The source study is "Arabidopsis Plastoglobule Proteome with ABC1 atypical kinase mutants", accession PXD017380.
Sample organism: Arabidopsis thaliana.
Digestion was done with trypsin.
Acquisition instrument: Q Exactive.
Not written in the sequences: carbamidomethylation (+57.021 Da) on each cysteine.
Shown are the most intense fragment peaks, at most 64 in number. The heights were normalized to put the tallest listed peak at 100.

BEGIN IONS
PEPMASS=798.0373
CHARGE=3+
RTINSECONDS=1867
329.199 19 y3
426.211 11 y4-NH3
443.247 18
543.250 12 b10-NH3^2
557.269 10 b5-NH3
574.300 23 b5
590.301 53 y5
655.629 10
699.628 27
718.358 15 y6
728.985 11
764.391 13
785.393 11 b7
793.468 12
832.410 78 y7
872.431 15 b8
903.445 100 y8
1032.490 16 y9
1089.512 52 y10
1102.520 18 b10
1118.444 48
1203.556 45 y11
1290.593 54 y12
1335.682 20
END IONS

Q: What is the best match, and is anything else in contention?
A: NKPSFPNSTESNGEANQFNGPR
Certainty: very strong, 99%